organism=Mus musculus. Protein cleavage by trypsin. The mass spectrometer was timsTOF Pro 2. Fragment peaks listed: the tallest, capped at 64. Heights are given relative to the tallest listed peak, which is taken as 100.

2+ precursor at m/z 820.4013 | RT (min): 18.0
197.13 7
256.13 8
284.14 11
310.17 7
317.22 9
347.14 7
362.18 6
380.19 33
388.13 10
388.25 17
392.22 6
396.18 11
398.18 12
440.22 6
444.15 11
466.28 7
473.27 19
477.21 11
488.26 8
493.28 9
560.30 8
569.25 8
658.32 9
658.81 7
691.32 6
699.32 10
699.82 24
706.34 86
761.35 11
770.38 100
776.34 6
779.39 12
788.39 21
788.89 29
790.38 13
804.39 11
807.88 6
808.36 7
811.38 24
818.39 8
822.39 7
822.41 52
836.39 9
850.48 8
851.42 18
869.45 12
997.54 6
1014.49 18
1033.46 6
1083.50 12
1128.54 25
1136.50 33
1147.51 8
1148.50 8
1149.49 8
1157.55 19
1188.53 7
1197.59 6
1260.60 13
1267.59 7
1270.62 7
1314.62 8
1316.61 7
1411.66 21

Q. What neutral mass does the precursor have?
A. 1638.788 Da, where the mass equals 2 times (m/z − 1.00728).

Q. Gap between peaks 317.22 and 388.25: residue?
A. Subtraction gives 71.03, which matches the residue mass of alanine (A) (71.04).

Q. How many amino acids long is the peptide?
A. 15 residues long.

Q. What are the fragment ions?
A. y3 +GLK (317.22) | y4 +A (388.25) | y6 +GD (560.30) | y8 +PM[+15.9949] (804.39) | y10 +DN (1033.46) | y11 +N (1147.51) | y12 +L (1260.60) | y13++ +H (699.32) | b3 +ELH (380.19) | b4 +L (493.28) | b7 +NDN (836.39) | b10++ +PM[+15.9949]G (569.25) | y11-CH4SO (1083.50) | b3-H2O (362.18) | b7-H2O (818.39) | b11-CH4SO (1188.53) | precursor-CH4SO++ (788.39) | precursor-H2O++ (811.38) | precursor-CH4SO++ 13C (788.89) | y11 13C (1148.50)

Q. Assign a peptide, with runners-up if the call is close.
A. ELHLNDNPM[+15.9949]GDAGLK
Estimated confidence: good
Other contenders: none close
Another precursor seems to contribute: TKPWNYTYNPQTK (2+), giving y4 (473.27) | y7 (851.42) | y8 (1014.49) | y11 (1411.66)